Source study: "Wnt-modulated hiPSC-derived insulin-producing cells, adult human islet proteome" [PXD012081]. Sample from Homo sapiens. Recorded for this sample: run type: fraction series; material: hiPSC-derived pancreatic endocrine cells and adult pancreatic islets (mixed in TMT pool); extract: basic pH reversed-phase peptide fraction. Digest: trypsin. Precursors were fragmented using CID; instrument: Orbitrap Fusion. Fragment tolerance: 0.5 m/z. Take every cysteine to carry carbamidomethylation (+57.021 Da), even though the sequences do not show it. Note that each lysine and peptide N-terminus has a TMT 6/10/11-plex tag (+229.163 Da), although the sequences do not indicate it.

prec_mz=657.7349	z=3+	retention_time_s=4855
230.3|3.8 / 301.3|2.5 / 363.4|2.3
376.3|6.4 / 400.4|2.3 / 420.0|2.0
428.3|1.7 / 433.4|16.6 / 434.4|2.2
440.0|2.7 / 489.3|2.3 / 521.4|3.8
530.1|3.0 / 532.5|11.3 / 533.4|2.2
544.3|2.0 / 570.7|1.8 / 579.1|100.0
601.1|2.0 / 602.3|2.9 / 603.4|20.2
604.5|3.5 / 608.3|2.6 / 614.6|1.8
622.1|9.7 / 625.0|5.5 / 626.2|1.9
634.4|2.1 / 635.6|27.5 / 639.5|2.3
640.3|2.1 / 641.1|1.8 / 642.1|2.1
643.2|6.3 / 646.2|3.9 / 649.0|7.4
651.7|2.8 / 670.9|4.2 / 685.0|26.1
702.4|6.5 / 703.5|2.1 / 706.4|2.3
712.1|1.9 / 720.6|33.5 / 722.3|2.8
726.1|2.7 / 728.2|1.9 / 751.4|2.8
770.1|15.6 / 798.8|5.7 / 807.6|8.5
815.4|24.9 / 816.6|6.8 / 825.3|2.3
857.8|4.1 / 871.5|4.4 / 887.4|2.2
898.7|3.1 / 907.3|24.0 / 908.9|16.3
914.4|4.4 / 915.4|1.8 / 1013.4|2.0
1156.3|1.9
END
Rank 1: QYKYDLVAVGK
ID confidence: secure
Competing matches: none
Formula: C84[13C]12H154N17[15N]3O23; Monoisotopic mass: 1970.1809 Da; Mass error: +1.0 ppm; From protein: GPI-anchor transamidase component GPAA1 (GPAA1, O43292); Protein's organism: Homo sapiens; Order not shown by the fragments: K3-D5
Ion assignments:
376.3 → y(1)
433.4 → y(2)
532.5 → y(3)
603.4 → y(4)
702.4 → y(5)
815.4 → y(6)
726.1 → y(9)++
807.6 → y(10)++
579.1 → b(5)++
635.6 → b(6)++
685.0 → b(7)++
720.6 → b(8)++
770.1 → b(9)++
434.4 → y(2) iso1
533.4 → y(3) iso1
604.5 → y(4) iso1
703.5 → y(5) iso1
816.6 → y(6) iso1